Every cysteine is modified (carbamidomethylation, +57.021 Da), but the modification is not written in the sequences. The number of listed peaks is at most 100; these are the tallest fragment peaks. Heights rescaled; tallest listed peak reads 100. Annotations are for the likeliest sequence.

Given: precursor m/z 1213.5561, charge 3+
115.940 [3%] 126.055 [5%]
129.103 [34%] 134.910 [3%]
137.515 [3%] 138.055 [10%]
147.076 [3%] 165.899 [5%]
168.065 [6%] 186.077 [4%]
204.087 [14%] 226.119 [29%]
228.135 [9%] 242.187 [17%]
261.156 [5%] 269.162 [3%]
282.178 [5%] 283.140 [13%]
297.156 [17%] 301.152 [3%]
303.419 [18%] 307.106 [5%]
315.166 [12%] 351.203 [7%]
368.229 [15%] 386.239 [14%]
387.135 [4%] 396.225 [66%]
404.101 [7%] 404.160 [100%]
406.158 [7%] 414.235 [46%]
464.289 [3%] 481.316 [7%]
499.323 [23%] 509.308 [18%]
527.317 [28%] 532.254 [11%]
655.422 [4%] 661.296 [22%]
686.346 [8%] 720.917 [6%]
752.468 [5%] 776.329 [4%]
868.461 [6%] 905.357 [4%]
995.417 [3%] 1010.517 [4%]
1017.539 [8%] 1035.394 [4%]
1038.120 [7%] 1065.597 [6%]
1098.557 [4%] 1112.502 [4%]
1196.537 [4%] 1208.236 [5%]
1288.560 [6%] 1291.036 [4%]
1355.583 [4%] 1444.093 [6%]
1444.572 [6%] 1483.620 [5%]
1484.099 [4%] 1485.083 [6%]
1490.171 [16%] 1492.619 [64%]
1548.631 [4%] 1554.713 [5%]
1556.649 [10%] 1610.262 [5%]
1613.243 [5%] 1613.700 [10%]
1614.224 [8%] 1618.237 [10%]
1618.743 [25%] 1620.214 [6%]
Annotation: y(2) +QC at 307.106 | y(3) +P at 404.160 | y(4) +K at 532.254 | y(5) +E at 661.296 | y(6) +D at 776.329 | y(7) +E at 905.357 | y(23)^2 at 1444.093 | y(24)^2 +P at 1492.619 | y(25)^2 +K at 1556.649 | b(3) +GGL at 228.135 | b(4) +S at 315.166 | b(5) +V at 414.235 | b(6) +I at 527.317 | b(7) +K at 655.422 | b(8) +P at 752.468 | b(11) +PTD at 1065.597 | b(28)^2 at 1618.237 | y(3)-NH3 at 387.135 | y(24)-H2O^2 at 1483.620 | y(24)-NH3^2 at 1484.099 | b(4)-H2O at 297.156 | b(5)-H2O at 396.225 | b(6)-H2O at 509.308 | b(8)-NH3^2 at 368.229 | a(5) at 386.239 | a(6) at 499.323 | PQ internal at 226.119 | IK internal at 242.187 | b(28)^2+i at 1618.743
Possible identities: {"GGLSVIKPPTDEQQQRPQEEEEEEEDEKPQC": "90%"}
PTMs: only the fixed ones | Molecular formula: C149H236N42O62S | Error: +3.8 ppm | Bonds covered: 13 of 30 | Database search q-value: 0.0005

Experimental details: Protease used: trypsin. Fragmentation: HCD.